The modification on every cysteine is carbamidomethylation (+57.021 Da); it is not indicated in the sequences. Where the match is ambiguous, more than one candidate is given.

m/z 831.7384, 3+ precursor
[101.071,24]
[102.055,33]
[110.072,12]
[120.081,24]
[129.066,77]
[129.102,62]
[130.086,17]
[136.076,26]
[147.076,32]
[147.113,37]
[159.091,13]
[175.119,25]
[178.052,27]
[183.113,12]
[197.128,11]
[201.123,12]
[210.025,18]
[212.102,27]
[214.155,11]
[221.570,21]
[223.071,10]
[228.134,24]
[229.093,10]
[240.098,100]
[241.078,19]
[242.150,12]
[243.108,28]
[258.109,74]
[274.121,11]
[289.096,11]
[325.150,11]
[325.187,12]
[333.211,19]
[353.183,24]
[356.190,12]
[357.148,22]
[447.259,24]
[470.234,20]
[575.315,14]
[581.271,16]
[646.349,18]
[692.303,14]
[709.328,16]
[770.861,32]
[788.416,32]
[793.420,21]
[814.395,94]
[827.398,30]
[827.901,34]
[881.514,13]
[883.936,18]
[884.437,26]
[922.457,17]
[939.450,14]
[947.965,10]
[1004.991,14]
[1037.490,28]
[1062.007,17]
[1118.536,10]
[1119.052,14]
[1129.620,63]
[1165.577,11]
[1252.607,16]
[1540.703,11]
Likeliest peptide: EQLNNQILCQSKDEFAQNSVK
Match confidence: 99%
Modifications: only the fixed ones; Precursor error: -1.3 ppm; Bond coverage: 17 of 20; Source protein: Unconventional myosin-Vb (MYO5B, Q9ULV0); Position in protein: 1032-1052; Order not fixed by the main ion series: E1-Q2, C9-Q10, S19-V20
Peak identities:
y1: 147.113
y3: 333.211
y4: 447.259
y5: 575.315
y6: 646.349
y7: 793.420
y8: 922.457
y9: 1037.490
y10: 1165.577
y11: 1252.607
y13: 1540.703
y13^2: 770.861
y14^2: 827.398
y15^2: 883.936
y16^2: 947.965
y17^2: 1004.991
y18^2: 1062.007
y19^2: 1118.536
b2: 258.109
y1-H2O: 129.102
y1-NH3: 130.086
y16-NH3^2: 939.450
b2-H2O: 240.098
b2-NH3: 241.078
b3-H2O: 353.183
b5-H2O: 581.271
b6-H2O: 709.328
a1: 102.055
internal QL-CO: 214.155
internal LN: 228.134
internal NN: 229.093
internal QL: 242.150
internal NQ: 243.108
internal LC: 274.121
internal CQ: 289.096
internal QLN: 356.190
internal NNQ: 357.148
internal QLNN: 470.234
imm Q: 101.071
imm F: 120.081
y14^2 13C: 827.901
y15^2 13C: 884.437

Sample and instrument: organism=Homo sapiens. Sample conditions: material: colon tissue; method: LC-MS/MS, Q Exactive HF. Digested with trypsin. Fragmentation by HCD.